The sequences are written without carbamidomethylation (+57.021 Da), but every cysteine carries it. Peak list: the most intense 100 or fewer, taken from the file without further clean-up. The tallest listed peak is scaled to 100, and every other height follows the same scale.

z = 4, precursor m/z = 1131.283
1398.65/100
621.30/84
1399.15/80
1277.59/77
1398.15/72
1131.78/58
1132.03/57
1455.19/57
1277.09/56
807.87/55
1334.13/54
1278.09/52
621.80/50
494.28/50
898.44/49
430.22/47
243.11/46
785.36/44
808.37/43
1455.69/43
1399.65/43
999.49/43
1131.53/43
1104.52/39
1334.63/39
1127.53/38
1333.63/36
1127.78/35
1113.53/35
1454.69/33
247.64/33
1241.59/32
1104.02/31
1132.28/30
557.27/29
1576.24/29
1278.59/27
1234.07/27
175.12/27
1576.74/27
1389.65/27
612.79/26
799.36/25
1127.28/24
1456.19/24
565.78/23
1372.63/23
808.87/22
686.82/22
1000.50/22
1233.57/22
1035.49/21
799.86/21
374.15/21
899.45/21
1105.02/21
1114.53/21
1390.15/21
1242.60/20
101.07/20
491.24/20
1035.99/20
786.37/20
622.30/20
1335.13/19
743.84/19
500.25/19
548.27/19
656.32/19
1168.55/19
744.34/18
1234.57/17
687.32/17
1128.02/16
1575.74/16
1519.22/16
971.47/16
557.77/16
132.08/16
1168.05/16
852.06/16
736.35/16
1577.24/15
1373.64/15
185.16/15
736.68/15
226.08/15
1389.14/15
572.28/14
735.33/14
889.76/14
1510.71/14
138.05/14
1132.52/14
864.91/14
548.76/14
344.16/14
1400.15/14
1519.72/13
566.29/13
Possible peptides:
- CLRPEELTNQMNQIEISMQHEQLEESFQELVEDYRR (99%)
Explained intensity: 82%; Bond coverage: 19 of 35; Protein match: Histone acetyltransferase type B catalytic subunit (HAT1, O14929); Protein's organism: Homo sapiens; Neutral mass: 4521.103 Da; Residues the ladder does not order: C1-R3, P4-E5, E21-D33, Y34-R35
Matched peaks:
1398.65 → y22++ 13C
621.30 → b10++
1399.15 → y22++ 13C2
1277.59 → y20++ 13C
1398.15 → y22++
1455.19 → y23++ 13C
1277.09 → y20++
807.87 → b13++
1334.13 → y21++ 13C
1278.09 → y20++ 13C2
621.80 → b10++ 13C
494.28 → y3
898.44 → b7
430.22 → b3
243.11 → internal NQ
785.36 → b6
808.37 → b13++ 13C
1455.69 → y23++ 13C2
1399.65 → y22++ 13C3
999.49 → b8
1104.52 → y17++ 13C
1334.63 → y21++ 13C2
1333.63 → y21++
1113.53 → b9
1454.69 → y23++
247.64 → y3++
1241.59 → b10
1104.02 → y17++
557.27 → b9++
1576.24 → y25++ 13C
1278.59 → y20++ 13C3
1234.07 → y19++ 13C
175.12 → y1
1576.74 → y25++ 13C2
1389.65 → y22-H2O++ 13C
612.79 → b10-NH3++
799.36 → b13-NH3++
1456.19 → y23++ 13C3
1372.63 → b11
808.87 → b13++ 13C2
686.82 → b11++
1000.50 → b8 13C
1233.57 → y19++
1035.49 → y16++
799.86 → b13-NH3++ 13C
374.15 → internal NQM
899.45 → b7 13C
1105.02 → y17++ 13C2
1114.53 → b9 13C
1390.15 → y22-H2O++ 13C2
1242.60 → b10 13C
101.07 → imm Q
491.24 → b8-H2O++
1035.99 → y16++ 13C
786.37 → b6 13C
622.30 → b10++ 13C2
1335.13 → y21++ 13C3
743.84 → b12++
500.25 → b8++
548.27 → b9-H2O++
656.32 → b5
1168.55 → y18++ 13C
744.34 → b12++ 13C
1234.57 → y19++ 13C2
687.32 → b11++ 13C
1575.74 → y25++
557.77 → b9++ 13C
1168.05 → y18++
736.35 → y17+++
1577.24 → y25++ 13C3
1373.64 → b11 13C
736.68 → y17+++ 13C
1389.14 → y22-H2O++
735.33 → b12-NH3++
548.76 → b9-H2O++ 13C
344.16 → internal TNQ

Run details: The sample analysed here came from Homo sapiens. Recorded for this sample: strain: HEK293; material: cells; extract: total proteome; method: SILAC labelling; fraction: 04. Protease used: trypsin. Precursor fragmentation: HCD.